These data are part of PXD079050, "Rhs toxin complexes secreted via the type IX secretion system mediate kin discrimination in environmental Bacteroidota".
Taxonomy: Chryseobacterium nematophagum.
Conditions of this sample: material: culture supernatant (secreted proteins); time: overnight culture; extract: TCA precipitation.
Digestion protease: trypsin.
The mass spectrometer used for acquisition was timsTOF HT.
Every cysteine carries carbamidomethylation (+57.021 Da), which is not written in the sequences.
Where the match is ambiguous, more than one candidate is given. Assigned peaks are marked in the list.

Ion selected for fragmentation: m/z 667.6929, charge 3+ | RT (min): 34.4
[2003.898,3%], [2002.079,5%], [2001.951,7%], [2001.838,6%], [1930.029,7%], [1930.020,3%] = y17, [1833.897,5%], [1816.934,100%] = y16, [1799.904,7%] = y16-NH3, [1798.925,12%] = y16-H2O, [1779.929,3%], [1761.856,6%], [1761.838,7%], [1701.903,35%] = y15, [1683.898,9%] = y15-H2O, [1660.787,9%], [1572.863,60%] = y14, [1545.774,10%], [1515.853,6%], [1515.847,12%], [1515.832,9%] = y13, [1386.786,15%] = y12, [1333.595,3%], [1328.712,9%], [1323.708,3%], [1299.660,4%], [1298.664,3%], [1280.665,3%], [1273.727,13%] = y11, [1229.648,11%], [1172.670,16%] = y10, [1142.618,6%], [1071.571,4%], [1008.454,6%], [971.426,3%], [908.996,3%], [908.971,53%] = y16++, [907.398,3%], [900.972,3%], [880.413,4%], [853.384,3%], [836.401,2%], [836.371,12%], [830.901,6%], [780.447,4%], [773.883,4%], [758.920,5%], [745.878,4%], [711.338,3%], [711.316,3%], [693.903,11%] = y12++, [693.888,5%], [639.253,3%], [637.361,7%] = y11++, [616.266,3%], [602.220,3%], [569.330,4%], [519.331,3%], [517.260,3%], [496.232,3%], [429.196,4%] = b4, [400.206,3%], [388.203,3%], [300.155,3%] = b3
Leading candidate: ALDEGEITPSRLEESVKK, 90%
PTMs: none
Molecular formula: C85H145N23O32
Precursor error: +7.1 ppm
Share of listed intensity explained: 61%
From protein: beta-N-acetylhexosaminidase (D1632_04390, A0A3M7LEE3)
Species: Chryseobacterium nematophagum
Measured neutral mass: 2000.057 Da